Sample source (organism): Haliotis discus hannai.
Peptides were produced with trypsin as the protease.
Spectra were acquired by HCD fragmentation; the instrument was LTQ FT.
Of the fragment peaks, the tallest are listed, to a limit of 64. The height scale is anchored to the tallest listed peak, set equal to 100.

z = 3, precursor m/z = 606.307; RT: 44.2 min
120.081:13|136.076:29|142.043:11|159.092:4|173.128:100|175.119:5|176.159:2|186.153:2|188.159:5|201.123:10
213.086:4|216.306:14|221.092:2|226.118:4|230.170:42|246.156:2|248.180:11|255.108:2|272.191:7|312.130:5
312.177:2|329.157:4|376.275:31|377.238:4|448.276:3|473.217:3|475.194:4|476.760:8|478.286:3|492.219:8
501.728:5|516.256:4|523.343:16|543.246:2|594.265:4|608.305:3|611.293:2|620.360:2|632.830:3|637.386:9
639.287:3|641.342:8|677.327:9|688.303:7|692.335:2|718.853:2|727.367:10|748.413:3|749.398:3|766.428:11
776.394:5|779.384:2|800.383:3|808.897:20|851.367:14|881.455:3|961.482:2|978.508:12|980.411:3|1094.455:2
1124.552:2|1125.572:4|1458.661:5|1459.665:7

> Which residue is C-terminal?
That is lysine (K).

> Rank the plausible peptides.
SIYGDRFPDENFK(tmt) (99%)

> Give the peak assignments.
* 173.128 = a2
* 230.170 = tag ion
* 376.275 = y1
* 136.076 = Imm-Y
* 808.897 = y11++
* 523.343 = y2
* 120.081 = Imm-F
* 978.508 = y6
* 766.428 = y4
* 727.367 = y10++
* 201.123 = b2
* 637.386 = y3
* 492.219 = internal YGDR
* 641.342 = y8++
* 329.157 = internal GDR
* 516.256 = internal DRFP
* 213.086 = internal PD
* 1125.572 = y7
* 749.398 = y4-NH3
* 881.455 = y5
* 748.413 = y4-H2O
* 800.383 = y11-NH3++
* 632.830 = y8-NH3++
* 718.853 = y10-NH3++
* 692.335 = b6
* 221.092 = internal YG
* 961.482 = y6-NH3
* 620.360 = y3-NH3

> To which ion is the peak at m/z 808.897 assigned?
You are looking at y11++ at m/z 808.897, which corresponds to the last 11 residues (YGDRFPDENFK), charge 2+.